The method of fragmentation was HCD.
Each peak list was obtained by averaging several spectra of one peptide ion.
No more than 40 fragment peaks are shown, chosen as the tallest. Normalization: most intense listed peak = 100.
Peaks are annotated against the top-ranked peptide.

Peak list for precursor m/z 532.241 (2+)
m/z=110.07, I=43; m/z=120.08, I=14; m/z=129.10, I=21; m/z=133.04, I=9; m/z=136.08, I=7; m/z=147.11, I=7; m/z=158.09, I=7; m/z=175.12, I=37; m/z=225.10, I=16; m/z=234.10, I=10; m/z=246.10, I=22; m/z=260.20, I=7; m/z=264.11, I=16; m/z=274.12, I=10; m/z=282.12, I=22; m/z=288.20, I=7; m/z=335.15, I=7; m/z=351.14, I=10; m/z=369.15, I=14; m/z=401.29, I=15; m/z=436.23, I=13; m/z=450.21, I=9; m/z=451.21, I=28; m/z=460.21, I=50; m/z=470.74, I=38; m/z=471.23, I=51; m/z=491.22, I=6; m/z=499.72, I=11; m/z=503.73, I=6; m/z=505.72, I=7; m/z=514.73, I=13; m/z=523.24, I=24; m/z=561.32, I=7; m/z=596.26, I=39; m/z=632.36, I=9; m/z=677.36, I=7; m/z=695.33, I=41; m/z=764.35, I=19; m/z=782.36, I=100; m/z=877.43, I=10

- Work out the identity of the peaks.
  175.12: y1
436.23: y4
596.26: y5
695.33: y6
782.36: y7
460.21: y8²⁺
503.73: y9²⁺
282.12: b3
369.15: b4
158.09: y1-NH3
764.35: y7-H2O
451.21: y8-H2O²⁺
264.11: b3-H2O
351.14: b4-H2O
450.21: b5-H2O
523.24: prec-H2O²⁺
225.10: internal SH
110.07: immonium H
120.08: immonium F
133.04: immonium C(cam)

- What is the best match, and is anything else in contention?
  GSHSVC[Carbamidomethyl]GGFR (confidence 99%)

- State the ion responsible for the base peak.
  m/z 782.36, ion y7, the last 7 residues (SVCGGFR), charge 1+.

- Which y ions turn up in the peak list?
  y1, y4, y5, y6, y7, y8 and y9.